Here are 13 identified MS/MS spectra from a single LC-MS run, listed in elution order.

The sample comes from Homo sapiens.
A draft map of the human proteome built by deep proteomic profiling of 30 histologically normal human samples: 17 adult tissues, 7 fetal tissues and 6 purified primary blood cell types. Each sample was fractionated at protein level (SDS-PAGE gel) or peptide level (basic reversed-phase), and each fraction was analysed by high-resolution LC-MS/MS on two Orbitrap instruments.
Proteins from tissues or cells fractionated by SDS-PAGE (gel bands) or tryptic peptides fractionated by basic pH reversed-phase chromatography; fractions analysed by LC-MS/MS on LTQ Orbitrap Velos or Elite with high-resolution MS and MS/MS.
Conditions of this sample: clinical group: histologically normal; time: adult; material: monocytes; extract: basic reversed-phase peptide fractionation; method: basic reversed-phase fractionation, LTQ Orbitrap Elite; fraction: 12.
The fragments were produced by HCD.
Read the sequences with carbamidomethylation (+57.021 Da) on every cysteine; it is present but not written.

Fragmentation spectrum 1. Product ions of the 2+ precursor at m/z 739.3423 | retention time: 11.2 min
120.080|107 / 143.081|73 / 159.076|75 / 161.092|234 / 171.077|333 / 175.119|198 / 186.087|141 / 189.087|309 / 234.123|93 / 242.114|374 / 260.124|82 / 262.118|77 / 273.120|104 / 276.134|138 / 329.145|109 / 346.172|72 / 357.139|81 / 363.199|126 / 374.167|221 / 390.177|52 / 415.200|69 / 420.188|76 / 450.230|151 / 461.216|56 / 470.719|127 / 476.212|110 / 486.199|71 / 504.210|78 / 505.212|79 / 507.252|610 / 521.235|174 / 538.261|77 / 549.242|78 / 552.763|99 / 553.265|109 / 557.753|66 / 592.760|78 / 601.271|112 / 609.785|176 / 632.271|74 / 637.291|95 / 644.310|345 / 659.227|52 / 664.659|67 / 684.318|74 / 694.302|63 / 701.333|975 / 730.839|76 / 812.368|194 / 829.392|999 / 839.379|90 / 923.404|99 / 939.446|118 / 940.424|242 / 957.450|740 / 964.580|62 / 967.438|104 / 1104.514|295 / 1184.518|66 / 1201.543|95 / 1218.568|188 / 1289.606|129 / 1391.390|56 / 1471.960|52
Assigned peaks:
| m/z | ion |
|---|---|
| 175.119 | y1 |
| 363.199 | y3 |
| 450.230 | y4 |
| 507.252 | y5 |
| 644.310 | y6 |
| 701.333 | y7 |
| 829.392 | y8 |
| 415.200 | y8(2+) |
| 957.450 | y9 |
| 1104.514 | y10 |
| 552.763 | y10(2+) |
| 1218.568 | y11 |
| 609.785 | y11(2+) |
| 1289.606 | y12 |
| 189.087 | b2 |
| 260.124 | b3 |
| 374.167 | b4 |
| 521.235 | b5 |
| 346.172 | y3-NH3 |
| 812.368 | y8-NH3 |
| 939.446 | y9-H2O |
| 940.424 | y9-NH3 |
| 470.719 | y9-NH3(2+) |
| 1201.543 | y11-NH3 |
| 601.271 | y11-NH3(2+) |
| 171.077 | b2-H2O |
| 242.114 | b3-H2O |
| 357.139 | b4-NH3 |
| 504.210 | b5-NH3 |
| 632.271 | b6-NH3 |
| 549.242 | b11-H2O(2+) |
| 1184.518 | b12-H2O |
| 592.760 | b12-H2O(2+) |
| 161.092 | a2 |
| 159.076 | internal SA |
| 186.087 | internal AN |
| 234.123 | internal NF-CO |
| 262.118 | internal NF |
| 273.120 | internal SAN |
| 276.134 | internal FQ |
| 390.177 | internal NFQ |
| 420.188 | internal SANF |
| 461.216 | internal ANFQ |
| 120.080 | imm. F |
| 553.265 | y10(2+)+i |
Match: TSANFQQGHGSSTR
Chance of being right: 99%

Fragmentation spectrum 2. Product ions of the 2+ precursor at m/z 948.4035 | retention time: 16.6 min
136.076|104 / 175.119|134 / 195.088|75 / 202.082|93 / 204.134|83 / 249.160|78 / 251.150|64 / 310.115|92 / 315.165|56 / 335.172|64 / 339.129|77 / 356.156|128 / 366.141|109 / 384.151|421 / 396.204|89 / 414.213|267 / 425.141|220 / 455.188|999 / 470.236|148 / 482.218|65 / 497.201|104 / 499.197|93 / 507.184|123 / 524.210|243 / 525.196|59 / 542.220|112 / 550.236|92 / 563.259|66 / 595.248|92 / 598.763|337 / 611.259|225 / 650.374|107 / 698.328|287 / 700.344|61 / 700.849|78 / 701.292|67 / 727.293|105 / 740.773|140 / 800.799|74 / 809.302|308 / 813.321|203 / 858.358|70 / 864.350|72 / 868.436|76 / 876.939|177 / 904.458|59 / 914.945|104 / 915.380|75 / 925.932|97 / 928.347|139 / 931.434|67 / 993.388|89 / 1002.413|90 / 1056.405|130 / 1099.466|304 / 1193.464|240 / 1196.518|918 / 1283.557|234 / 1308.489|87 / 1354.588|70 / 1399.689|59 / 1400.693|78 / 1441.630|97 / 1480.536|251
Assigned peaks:
| m/z | ion |
|---|---|
| 204.134 | y2 |
| 470.236 | y4 |
| 698.328 | y6 |
| 858.358 | y7 |
| 915.380 | y8 |
| 1002.413 | y9 |
| 1099.466 | y10 |
| 550.236 | y10(2+) |
| 1196.518 | y11 |
| 598.763 | y11(2+) |
| 1283.557 | y12 |
| 1354.588 | y13 |
| 1441.630 | y14 |
| 384.151 | b4 |
| 455.188 | b5 |
| 542.220 | b6 |
| 315.165 | y3-H2O |
| 366.141 | b4-H2O |
| 524.210 | b6-H2O |
| 525.196 | b6-NH3 |
| 595.248 | b7-H2O |
| 356.156 | a4 |
| 202.082 | internal SN |
| 499.197 | internal PPSGC |
Match: (pyro)-QASNASASPPSGCPMHEGK
Chance of being right: 99%

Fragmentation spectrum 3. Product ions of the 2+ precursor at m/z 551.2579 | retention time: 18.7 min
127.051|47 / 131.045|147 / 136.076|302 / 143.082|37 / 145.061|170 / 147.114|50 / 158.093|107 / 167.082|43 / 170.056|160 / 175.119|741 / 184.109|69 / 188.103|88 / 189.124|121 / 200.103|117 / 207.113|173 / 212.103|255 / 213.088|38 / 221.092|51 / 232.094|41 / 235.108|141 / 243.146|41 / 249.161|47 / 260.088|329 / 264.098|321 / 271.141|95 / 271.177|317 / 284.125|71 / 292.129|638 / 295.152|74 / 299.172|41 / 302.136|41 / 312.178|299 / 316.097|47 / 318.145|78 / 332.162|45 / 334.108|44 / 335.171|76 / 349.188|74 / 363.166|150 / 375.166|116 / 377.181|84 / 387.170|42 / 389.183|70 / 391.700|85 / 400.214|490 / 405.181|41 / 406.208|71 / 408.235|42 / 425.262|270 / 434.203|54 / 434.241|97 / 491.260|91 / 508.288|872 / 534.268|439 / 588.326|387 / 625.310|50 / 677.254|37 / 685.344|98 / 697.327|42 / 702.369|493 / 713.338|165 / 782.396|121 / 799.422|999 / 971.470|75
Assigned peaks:
| m/z | ion |
|---|---|
| 175.119 | y1 |
| 312.178 | y2 |
| 425.262 | y3 |
| 588.326 | y4 |
| 702.369 | y5 |
| 799.422 | y6 |
| 400.214 | y6(2+) |
| 971.470 | y8 |
| 131.045 | b1 |
| 677.254 | b6 |
| 158.093 | y1-NH3 |
| 295.152 | y2-NH3 |
| 408.235 | y3-NH3 |
| 685.344 | y5-NH3 |
| 782.396 | y6-NH3 |
| 391.700 | y6-NH3(2+) |
| 170.056 | b2-H2O |
| 184.109 | internal PN-CO |
| 212.103 | internal PN |
| 213.088 | internal DP |
| 375.166 | internal PNY |
| 625.310 | internal PNYLH |
| 136.076 | imm. Y |
Match: (carb)-SGDPNYLHR
Chance of being right: 99%

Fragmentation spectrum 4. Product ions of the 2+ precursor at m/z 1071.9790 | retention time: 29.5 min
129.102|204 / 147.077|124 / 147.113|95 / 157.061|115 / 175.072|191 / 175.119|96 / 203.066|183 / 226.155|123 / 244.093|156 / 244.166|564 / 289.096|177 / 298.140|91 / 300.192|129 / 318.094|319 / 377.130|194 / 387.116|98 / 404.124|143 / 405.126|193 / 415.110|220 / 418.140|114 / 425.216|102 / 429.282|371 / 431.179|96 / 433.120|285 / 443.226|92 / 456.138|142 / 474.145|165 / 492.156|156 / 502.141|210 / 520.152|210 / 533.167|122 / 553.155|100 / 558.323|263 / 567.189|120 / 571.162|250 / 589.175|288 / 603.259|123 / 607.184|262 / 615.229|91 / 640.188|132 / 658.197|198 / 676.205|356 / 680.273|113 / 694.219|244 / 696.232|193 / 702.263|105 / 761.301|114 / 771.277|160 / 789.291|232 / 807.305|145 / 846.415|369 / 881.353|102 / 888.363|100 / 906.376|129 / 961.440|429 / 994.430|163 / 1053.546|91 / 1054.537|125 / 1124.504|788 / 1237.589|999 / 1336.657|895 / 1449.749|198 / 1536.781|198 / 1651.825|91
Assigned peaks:
| m/z | ion |
|---|---|
| 147.113 | y1 |
| 244.166 | y2 |
| 429.282 | y4 |
| 558.323 | y5 |
| 846.415 | y7 |
| 961.440 | y8 |
| 1124.504 | y9 |
| 1237.589 | y10 |
| 1336.657 | y11 |
| 1449.749 | y12 |
| 1536.781 | y13 |
| 175.072 | b2 |
| 377.130 | b4 |
| 492.156 | b5 |
| 607.184 | b6 |
| 694.219 | b7 |
| 807.305 | b8 |
| 906.376 | b9 |
| 129.102 | y1-H2O |
| 226.155 | y2-H2O |
| 157.061 | b2-H2O |
| 244.093 | b3-H2O |
| 474.145 | b5-H2O |
| 589.175 | b6-H2O |
| 676.205 | b7-H2O |
| 789.291 | b8-H2O |
| 888.363 | b9-H2O |
| 147.077 | a2 |
| 203.066 | internal SD |
| 289.096 | internal CQ |
| 300.192 | internal SIV |
| 318.094 | internal SDD |
| 404.124 | internal DCQ |
| 405.126 | internal SSDD |
| 418.140 | internal CQE |
| 431.179 | internal DDSI |
| 433.120 | internal SDDD |
| 443.226 | internal QEGK |
| 533.167 | internal DCQE |
| 567.189 | internal YDCQ |
Match: SSSDDDSIVLYDCQEGKPK
Chance of being right: 99%

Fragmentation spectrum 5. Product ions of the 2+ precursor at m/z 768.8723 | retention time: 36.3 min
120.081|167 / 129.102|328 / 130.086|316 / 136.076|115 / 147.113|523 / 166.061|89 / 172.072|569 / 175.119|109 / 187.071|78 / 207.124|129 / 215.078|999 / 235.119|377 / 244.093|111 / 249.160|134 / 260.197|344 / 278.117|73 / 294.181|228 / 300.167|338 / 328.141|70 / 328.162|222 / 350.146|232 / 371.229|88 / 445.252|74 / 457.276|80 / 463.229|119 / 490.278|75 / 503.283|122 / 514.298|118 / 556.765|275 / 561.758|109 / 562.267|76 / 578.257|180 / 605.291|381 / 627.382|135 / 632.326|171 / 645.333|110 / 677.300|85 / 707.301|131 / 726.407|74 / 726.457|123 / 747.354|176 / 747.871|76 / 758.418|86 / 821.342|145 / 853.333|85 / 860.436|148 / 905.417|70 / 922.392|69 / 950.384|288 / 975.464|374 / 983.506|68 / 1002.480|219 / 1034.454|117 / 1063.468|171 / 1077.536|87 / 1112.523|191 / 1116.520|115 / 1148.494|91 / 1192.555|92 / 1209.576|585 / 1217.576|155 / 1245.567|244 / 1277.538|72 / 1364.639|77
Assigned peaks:
| m/z | ion |
|---|---|
| 147.113 | y1 |
| 260.197 | y2 |
| 503.283 | y4 |
| 632.326 | y5 |
| 747.354 | y6 |
| 860.436 | y7 |
| 975.464 | y8 |
| 1112.523 | y9 |
| 556.765 | y9(2+) |
| 1209.576 | y10 |
| 605.291 | y10(2+) |
| 215.078 | b2 |
| 328.162 | b3 |
| 677.300 | b6 |
| 905.417 | b8 |
| 1034.454 | b9 |
| 1148.494 | b10 |
| 1277.538 | b11 |
| 129.102 | y1-H2O |
| 130.086 | y1-NH3 |
| 371.229 | y3-H2O |
| 1192.555 | y10-NH3 |
| 300.167 | a3 |
| 207.124 | internal PH-CO |
| 235.119 | internal PH |
| 244.093 | internal EN |
| 350.146 | internal PHD |
| 463.229 | internal LPHD |
| 578.257 | internal PHDID |
| 707.301 | internal PHDIDE |
Match: (carb)-GNLPHDIDENELK
Chance of being right: 99%

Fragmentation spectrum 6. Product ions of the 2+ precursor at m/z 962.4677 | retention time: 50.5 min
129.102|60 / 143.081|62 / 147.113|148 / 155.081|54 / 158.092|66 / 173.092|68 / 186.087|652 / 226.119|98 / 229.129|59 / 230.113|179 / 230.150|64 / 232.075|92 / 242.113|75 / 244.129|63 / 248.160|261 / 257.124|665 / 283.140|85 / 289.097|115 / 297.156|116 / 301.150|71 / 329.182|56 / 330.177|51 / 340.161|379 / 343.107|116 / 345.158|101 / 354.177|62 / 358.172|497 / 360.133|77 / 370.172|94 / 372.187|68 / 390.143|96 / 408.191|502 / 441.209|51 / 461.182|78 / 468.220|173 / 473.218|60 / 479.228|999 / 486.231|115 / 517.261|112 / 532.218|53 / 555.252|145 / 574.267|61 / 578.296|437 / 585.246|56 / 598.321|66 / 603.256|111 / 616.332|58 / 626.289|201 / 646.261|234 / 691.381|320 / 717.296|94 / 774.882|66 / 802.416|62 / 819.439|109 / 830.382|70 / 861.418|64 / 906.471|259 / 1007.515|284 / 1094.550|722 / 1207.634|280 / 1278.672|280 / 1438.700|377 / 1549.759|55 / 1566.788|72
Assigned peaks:
| m/z | ion |
|---|---|
| 147.113 | y1 |
| 248.160 | y2 |
| 408.191 | y3 |
| 479.228 | y4 |
| 578.296 | y5 |
| 691.381 | y6 |
| 819.439 | y7 |
| 906.471 | y8 |
| 1007.515 | y9 |
| 1094.550 | y10 |
| 1207.634 | y11 |
| 1278.672 | y12 |
| 1438.700 | y13 |
| 186.087 | b2 |
| 257.124 | b3 |
| 358.172 | b4 |
| 486.231 | b5 |
| 646.261 | b6 |
| 717.296 | b7 |
| 830.382 | b8 |
| 129.102 | y1-H2O |
| 230.150 | y2-H2O |
| 802.416 | y7-NH3 |
| 774.882 | y14-H2O(2+) |
| 861.418 | y16-NH3(2+) |
| 340.161 | b4-H2O |
| 468.220 | b5-H2O |
| 158.092 | a2 |
| 229.129 | a3 |
| 330.177 | a4 |
| 143.081 | internal AA |
| 155.081 | internal AT-H2O |
| 173.092 | internal AT |
| 226.119 | internal AAT-H2O |
| 230.113 | internal TQ |
| 232.075 | internal CA |
| 244.129 | internal AAT |
| 283.140 | internal ATQ-H2O |
| 289.097 | internal QC |
| 301.150 | internal ATQ |
| 329.182 | internal SQL |
| 345.158 | internal CAL |
| 360.133 | internal QCA |
| 372.187 | internal AATQ |
| 390.143 | internal TQC |
| 461.182 | internal ATQC |
| 473.218 | internal QCAL |
Match: (carb)-AAATQCALSTSQLVACTK
Chance of being right: 99%

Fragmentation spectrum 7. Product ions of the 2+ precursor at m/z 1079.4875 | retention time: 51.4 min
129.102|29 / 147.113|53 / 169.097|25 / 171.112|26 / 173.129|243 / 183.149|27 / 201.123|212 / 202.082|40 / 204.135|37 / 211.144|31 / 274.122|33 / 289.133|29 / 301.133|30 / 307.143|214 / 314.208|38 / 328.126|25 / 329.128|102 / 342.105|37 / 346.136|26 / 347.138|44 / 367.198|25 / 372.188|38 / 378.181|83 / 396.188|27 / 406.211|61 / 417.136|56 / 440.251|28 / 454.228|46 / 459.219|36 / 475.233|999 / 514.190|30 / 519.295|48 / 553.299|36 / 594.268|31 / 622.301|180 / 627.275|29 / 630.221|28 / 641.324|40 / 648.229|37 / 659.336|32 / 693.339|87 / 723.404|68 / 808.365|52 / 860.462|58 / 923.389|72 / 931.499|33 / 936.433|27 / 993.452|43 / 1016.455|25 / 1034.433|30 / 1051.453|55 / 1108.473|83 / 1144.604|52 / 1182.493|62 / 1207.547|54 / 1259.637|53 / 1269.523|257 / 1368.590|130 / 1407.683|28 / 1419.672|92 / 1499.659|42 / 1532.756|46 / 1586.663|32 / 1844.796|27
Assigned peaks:
| m/z | ion |
|---|---|
| 147.113 | y1 |
| 307.143 | y2 |
| 378.181 | y3 |
| 475.233 | y4 |
| 622.301 | y5 |
| 693.339 | y6 |
| 808.365 | y7 |
| 923.389 | y8 |
| 1051.453 | y9 |
| 1182.493 | y10 |
| 1269.523 | y11 |
| 1368.590 | y12 |
| 1586.663 | y14 |
| 201.123 | b2 |
| 314.208 | b3 |
| 659.336 | b7 |
| 129.102 | y1-H2O |
| 289.133 | y2-H2O |
| 1034.433 | y9-NH3 |
| 440.251 | b5-H2O |
| 641.324 | b7-H2O |
| 173.129 | a2 |
| 169.097 | internal PA |
| 171.112 | internal LG |
| 202.082 | internal SN |
| 329.128 | internal PAC |
| 346.136 | internal GSNS |
| 347.138 | internal SMQ |
| 372.188 | internal LGSN |
Match: TVLGSNSMVSMQDDAFPACK
Chance of being right: 99%

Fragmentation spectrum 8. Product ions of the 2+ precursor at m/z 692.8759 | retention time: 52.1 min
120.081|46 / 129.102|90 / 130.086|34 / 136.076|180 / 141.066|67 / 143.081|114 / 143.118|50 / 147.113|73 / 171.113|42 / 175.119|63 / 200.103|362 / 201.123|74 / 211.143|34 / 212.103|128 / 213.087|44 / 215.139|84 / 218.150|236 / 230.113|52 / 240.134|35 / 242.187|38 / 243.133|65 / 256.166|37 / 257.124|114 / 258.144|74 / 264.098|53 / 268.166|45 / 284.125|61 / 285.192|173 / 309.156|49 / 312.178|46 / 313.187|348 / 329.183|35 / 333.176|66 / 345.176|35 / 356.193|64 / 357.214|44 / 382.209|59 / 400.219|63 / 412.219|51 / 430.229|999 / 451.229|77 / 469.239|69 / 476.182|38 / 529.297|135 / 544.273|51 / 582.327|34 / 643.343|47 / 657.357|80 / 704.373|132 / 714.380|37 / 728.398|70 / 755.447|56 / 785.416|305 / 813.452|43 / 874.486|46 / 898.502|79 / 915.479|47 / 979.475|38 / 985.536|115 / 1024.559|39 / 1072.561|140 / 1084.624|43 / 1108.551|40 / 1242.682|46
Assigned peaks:
| m/z | ion |
|---|---|
| 147.113 | y1 |
| 218.150 | y2 |
| 333.176 | y3 |
| 430.229 | y4 |
| 529.297 | y5 |
| 785.416 | y8 |
| 898.502 | y9 |
| 985.536 | y10 |
| 1072.561 | y11 |
| 143.081 | b1 |
| 200.103 | b2 |
| 313.187 | b3 |
| 400.219 | b4 |
| 657.357 | b7 |
| 728.398 | b8 |
| 129.102 | y1-H2O |
| 130.086 | y1-NH3 |
| 201.123 | y2-NH3 |
| 412.219 | y4-H2O |
| 382.209 | b4-H2O |
| 469.239 | b5-H2O |
| 582.327 | b6-H2O |
| 285.192 | a3 |
| 143.118 | internal GL-CO |
| 171.113 | internal GL |
| 213.087 | internal PD |
| 240.134 | internal GLS-H2O |
| 257.124 | internal GAQ |
| 258.144 | internal GLS |
| 284.125 | internal PDA |
| 329.183 | internal SLGA |
| 345.176 | internal GLSS |
| 356.193 | internal GAQV |
Match: (carb)-VGLSSLGAQVPDAK
Chance of being right: 99%

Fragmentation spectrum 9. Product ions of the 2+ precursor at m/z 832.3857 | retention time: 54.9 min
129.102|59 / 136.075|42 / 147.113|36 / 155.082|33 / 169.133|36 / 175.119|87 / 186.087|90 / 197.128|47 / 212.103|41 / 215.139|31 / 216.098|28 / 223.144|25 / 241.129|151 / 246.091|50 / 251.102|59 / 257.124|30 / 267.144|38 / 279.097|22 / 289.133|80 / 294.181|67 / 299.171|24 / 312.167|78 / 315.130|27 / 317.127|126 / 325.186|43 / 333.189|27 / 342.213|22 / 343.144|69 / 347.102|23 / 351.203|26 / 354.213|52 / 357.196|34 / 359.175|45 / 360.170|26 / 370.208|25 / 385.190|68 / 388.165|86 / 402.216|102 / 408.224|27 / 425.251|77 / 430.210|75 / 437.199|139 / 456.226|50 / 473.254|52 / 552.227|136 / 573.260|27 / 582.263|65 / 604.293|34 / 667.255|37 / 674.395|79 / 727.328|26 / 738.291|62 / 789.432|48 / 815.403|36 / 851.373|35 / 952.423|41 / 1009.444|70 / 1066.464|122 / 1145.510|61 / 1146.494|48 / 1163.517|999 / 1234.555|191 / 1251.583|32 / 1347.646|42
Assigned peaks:
| m/z | ion |
|---|---|
| 175.119 | y1 |
| 437.199 | y3 |
| 552.227 | y4 |
| 667.255 | y5 |
| 738.291 | y6 |
| 851.373 | y7 |
| 952.423 | y8 |
| 1009.444 | y9 |
| 1066.464 | y10 |
| 1163.517 | y11 |
| 582.263 | y11(2+) |
| 1234.555 | y12 |
| 1347.646 | y13 |
| 186.087 | b3 |
| 317.127 | b4 |
| 430.210 | b5 |
| 289.133 | y2-NH3 |
| 1145.510 | y11-H2O |
| 1146.494 | y11-NH3 |
| 573.260 | y11-H2O(2+) |
| 402.216 | a5 |
| 155.082 | internal PG |
| 197.128 | internal TL-H2O |
| 212.103 | internal PGG |
| 215.139 | internal TL |
| 216.098 | internal GGT |
| 246.091 | internal GGM |
| 359.175 | internal GGML |
Match: AGGMLAPGGTLADDMMR
Chance of being right: 99%

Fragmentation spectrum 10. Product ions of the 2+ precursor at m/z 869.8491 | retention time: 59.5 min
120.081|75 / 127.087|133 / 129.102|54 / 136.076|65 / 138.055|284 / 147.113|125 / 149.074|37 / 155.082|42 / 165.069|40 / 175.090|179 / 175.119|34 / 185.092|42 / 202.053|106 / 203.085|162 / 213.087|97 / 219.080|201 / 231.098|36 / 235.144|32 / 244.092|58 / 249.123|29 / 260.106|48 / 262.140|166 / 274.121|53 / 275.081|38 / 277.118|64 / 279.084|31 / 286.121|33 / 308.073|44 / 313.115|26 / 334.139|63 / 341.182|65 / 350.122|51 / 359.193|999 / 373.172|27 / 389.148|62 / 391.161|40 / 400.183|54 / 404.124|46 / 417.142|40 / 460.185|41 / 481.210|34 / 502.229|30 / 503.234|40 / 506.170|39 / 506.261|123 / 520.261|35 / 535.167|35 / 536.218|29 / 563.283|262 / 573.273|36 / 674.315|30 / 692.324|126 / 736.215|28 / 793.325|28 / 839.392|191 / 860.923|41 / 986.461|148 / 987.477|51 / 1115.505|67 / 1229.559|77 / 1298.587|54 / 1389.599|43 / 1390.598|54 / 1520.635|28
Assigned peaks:
| m/z | ion |
|---|---|
| 147.113 | y1 |
| 262.140 | y2 |
| 359.193 | y3 |
| 506.261 | y4 |
| 563.283 | y5 |
| 692.324 | y6 |
| 839.392 | y7 |
| 986.461 | y8 |
| 1115.505 | y9 |
| 1229.559 | y10 |
| 219.080 | b2 |
| 350.122 | b3 |
| 129.102 | y1-H2O |
| 341.182 | y3-H2O |
| 674.315 | y6-H2O |
| 155.082 | b2-CH4SO |
| 286.121 | b3-CH4SO |
| 736.215 | b6-NH3 |
| 185.092 | internal PD-CO |
| 213.087 | internal PD |
| 244.092 | internal NE |
| 249.123 | internal EF-CO |
| 275.081 | internal CN |
| 277.118 | internal EF |
| 279.084 | internal M(ox)M |
| 334.139 | internal FEG |
| 391.161 | internal NEF |
| 404.124 | internal CNE |
| 481.210 | internal FFEG |
| 535.167 | internal MCNE |
| 120.081 | imm. F |
Match: AM(ox)MCNEFFEGFPDK
Chance of being right: 95%

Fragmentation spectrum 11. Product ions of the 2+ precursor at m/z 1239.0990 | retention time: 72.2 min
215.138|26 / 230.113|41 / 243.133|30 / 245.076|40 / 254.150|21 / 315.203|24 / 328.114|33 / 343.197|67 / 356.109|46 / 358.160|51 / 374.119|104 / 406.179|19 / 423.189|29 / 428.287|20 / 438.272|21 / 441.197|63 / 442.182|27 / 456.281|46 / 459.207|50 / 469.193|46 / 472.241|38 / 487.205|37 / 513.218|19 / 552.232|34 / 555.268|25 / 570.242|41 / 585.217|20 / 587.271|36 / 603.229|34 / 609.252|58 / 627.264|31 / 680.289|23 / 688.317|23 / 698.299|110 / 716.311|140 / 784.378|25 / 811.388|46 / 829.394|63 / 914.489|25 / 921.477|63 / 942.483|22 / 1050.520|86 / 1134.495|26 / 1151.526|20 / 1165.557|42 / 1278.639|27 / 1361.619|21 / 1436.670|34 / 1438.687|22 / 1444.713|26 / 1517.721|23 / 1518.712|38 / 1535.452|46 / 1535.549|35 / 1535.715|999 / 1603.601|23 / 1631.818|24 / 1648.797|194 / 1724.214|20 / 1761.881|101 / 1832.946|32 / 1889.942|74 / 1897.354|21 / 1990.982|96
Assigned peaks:
| m/z | ion |
|---|---|
| 921.477 | y8 |
| 1050.520 | y9 |
| 1165.557 | y10 |
| 1278.639 | y11 |
| 1535.715 | y13 |
| 1648.797 | y14 |
| 1761.881 | y15 |
| 1889.942 | y17 |
| 1990.982 | y18 |
| 245.076 | b2 |
| 374.119 | b3 |
| 487.205 | b4 |
| 716.311 | b7 |
| 829.394 | b8 |
| 942.483 | b9 |
| 356.109 | b3-H2O |
| 469.193 | b4-H2O |
| 570.242 | b5-H2O |
| 627.264 | b6-H2O |
| 698.299 | b7-H2O |
| 811.388 | b8-H2O |
| 459.207 | a4 |
| 688.317 | a7 |
| 215.138 | internal IT |
| 230.113 | internal TGA |
| 243.133 | internal EI |
| 343.197 | internal ITGA |
| 358.160 | internal N(deam)EI |
Match: EN(deam)EITGALLPCLDESRFENLGV
Chance of being right: 99%

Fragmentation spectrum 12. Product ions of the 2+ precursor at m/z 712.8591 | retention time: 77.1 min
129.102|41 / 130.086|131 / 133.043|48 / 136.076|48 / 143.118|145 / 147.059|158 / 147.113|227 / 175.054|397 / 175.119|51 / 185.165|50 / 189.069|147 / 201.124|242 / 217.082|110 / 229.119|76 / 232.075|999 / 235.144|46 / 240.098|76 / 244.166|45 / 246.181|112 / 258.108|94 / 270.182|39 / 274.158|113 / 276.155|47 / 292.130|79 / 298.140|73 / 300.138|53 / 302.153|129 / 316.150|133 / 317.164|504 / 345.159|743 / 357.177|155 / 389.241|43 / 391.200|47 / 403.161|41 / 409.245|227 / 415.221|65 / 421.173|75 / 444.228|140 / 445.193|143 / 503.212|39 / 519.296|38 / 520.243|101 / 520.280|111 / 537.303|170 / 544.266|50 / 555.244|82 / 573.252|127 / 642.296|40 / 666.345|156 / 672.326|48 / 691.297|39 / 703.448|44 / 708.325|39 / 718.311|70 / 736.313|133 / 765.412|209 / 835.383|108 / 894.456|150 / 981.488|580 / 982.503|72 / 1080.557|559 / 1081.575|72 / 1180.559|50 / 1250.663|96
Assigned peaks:
| m/z | ion |
|---|---|
| 147.113 | y1 |
| 246.181 | y2 |
| 409.245 | y3 |
| 537.303 | y4 |
| 666.345 | y5 |
| 765.412 | y6 |
| 894.456 | y7 |
| 981.488 | y8 |
| 1080.557 | y9 |
| 1250.663 | y11 |
| 175.054 | b1 |
| 232.075 | b2 |
| 345.159 | b3 |
| 444.228 | b4 |
| 129.102 | y1-H2O |
| 130.086 | y1-NH3 |
| 519.296 | y4-H2O |
| 520.280 | y4-NH3 |
| 642.296 | b6-H2O |
| 147.059 | a1 |
| 317.164 | a3 |
| 201.124 | internal EV-CO |
| 217.082 | internal SE |
| 229.119 | internal EV |
| 240.098 | internal EQ-H2O |
| 258.108 | internal EQ |
| 270.182 | internal GIV |
| 292.130 | internal QY |
| 298.140 | internal VSE-H2O |
| 316.150 | internal VSE |
| 357.177 | internal VEQ |
| 391.200 | internal QYV |
| 403.161 | internal EQY-H2O |
| 415.221 | internal VSEV |
| 421.173 | internal EQY |
| 445.193 | internal SEVE |
| 520.243 | internal VEQY |
| 136.076 | imm. Y |
Match: (carb)-MGIVSEVEQYVK
Chance of being right: 99%

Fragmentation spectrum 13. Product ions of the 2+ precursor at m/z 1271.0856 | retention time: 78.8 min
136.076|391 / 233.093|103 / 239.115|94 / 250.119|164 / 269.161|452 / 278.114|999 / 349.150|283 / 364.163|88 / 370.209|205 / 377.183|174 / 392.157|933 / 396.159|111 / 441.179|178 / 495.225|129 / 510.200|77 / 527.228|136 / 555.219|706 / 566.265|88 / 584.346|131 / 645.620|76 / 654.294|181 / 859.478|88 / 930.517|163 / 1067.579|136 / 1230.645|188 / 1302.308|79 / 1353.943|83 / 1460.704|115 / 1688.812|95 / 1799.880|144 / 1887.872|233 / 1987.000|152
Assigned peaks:
| m/z | ion |
|---|---|
| 269.161 | y2 |
| 370.209 | y3 |
| 584.346 | y5 |
| 859.478 | y7 |
| 930.517 | y8 |
| 1067.579 | y9 |
| 1230.645 | y10 |
| 1460.704 | y12 |
| 1688.812 | y14 |
| 1887.872 | y16 |
| 1987.000 | y17 |
| 278.114 | b2 |
| 392.157 | b3 |
| 555.219 | b4 |
| 654.294 | b5 |
| 250.119 | a2 |
| 364.163 | a3 |
| 527.228 | a4 |
| 239.115 | internal TH |
| 377.183 | internal NYV |
| 441.179 | internal YNY |
| 136.076 | imm. Y |
Match: (carb)-AYNYVAQEVDDYHAFQTLTHI
Chance of being right: 99%